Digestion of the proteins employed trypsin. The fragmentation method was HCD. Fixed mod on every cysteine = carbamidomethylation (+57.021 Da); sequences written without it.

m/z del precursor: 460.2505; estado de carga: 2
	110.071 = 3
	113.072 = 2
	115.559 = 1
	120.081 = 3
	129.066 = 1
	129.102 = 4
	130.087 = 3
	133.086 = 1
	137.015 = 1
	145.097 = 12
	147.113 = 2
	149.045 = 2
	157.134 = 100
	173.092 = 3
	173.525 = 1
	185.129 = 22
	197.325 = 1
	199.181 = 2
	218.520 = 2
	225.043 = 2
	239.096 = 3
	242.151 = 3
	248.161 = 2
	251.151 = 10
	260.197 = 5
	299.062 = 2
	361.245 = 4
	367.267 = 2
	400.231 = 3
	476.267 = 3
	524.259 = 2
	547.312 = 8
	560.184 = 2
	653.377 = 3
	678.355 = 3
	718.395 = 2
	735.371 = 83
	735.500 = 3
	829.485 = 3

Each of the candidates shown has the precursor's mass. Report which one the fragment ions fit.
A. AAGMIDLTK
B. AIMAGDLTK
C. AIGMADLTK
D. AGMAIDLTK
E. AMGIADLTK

C, namely AIGMADLTK. Matching b and y ions: 4 for A, 6 for B, 8 for C, 5 for D and 5 for E.

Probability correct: 0.99
What each peak is: y1-H2O at 129.102, y1-NH3 at 130.087, y1 at 147.113, a2 at 157.134, b2 at 185.129, b3 at 242.151, y2 at 248.161, y3 at 361.245, y5 at 547.312, y6 at 678.355, y7 at 735.371